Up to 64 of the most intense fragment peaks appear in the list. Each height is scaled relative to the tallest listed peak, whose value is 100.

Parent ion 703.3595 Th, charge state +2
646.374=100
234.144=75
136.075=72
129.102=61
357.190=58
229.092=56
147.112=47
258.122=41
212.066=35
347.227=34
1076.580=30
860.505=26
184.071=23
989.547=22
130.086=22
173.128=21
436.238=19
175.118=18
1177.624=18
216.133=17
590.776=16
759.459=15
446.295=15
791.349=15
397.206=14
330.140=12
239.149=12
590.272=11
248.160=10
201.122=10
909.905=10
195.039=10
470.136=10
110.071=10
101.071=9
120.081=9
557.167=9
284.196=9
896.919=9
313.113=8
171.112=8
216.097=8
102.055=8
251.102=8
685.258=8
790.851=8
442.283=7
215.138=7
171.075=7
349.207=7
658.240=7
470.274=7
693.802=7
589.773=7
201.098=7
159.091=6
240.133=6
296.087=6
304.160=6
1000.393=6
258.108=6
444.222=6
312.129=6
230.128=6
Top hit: NNTSETLPLSTTK
How sure: firm, 99%
Modified residues: none | Chemical formula: C58H100N16O24 | Mass error: -3.7 ppm | Backbone bonds with an ion: 10 of 12 | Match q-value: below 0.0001
Peak identities:
- 102.06: imm E
- 129.10: y_1-H2O
- 130.09: y_1-NH3
- 147.11: y_1
- 201.10: a_2
- 212.07: b_2-NH3
- 229.09: b_2
- 248.16: y_2
- 312.13: b_3-H2O
- 313.11: b_3-NH3
- 330.14: b_3
- 349.21: y_3
- 436.24: y_4
- 646.37: y_6
- 759.46: y_7
- 860.51: y_8
- 989.55: y_9
- 1076.58: y_10
- 1177.62: y_11

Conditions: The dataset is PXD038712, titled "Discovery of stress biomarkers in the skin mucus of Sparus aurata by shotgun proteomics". Sample species: Sparus aurata. The sample: material: skin mucus; treatment: hypoxia. Protein digestion was performed with trypsin. MS used: Q Exactive.